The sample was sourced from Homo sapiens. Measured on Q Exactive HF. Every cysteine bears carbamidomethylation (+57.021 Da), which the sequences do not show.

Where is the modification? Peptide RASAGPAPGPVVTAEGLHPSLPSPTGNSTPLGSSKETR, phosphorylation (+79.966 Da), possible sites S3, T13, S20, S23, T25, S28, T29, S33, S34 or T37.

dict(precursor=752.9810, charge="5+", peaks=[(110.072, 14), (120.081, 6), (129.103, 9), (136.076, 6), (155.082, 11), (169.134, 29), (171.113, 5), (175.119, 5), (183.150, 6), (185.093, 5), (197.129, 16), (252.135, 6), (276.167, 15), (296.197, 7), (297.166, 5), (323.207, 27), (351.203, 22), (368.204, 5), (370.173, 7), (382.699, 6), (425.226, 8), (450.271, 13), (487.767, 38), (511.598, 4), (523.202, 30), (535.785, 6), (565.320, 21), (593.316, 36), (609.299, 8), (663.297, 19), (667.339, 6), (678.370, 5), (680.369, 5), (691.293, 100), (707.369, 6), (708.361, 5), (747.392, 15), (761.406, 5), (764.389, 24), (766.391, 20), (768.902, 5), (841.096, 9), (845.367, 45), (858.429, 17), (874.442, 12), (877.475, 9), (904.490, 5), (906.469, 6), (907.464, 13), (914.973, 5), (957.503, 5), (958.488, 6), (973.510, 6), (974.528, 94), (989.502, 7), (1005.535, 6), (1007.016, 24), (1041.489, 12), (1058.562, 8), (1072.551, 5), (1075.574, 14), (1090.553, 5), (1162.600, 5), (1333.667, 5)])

The modification is placed on S3, which gives RAS(ph)AGPAPGPVVTAEGLHPSLPSPTGNSTPLGSSKETR. Agreement with b5 at 523.202, b7 at 691.293 and b9 at 845.367 is found for S3 but not for T13. A modification at S3 accounts for b5 at 523.202, b7 at 691.293 and b9 at 845.367, whereas one at S20 does not. Ion evidence (b5 at 523.202, b7 at 691.293 and b9 at 845.367) fits S3, not S23.

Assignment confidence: confident, 99%
Fragment assignments: imm(H) 110.072; internal-GP 155.082; internal-PV-CO 169.134; internal-GL 171.113; y1 175.119; internal-PS 185.093; internal-PV 197.129; internal-PGP 252.135; y2 276.167; internal-PVV 296.197; b3-H3PO4 297.166; internal-PGPV 351.203; b4-H3PO4 368.204; internal-PTGN 370.173; y7²⁺ 382.699; b5-H3PO4 425.226; internal-PGPVV 450.271; y9²⁺ 487.767; b5 523.202; b7-H3PO4 593.316; a7 663.297; y13²⁺ 667.339; b7 691.293; y6 707.369; b9-H3PO4 747.392; y7 764.389; y15²⁺ 766.391; b9 845.367; y17²⁺ 858.429; y26³⁺ 874.442; y8 877.475; y18-NH3²⁺ 906.469; y27³⁺ 907.464; y18²⁺ 914.973; y9-NH3 957.503; y19²⁺ 958.488; y9 974.528; y20²⁺ 1007.016; b11 1041.489; y10 1075.574; y11 1162.600; y13 1333.667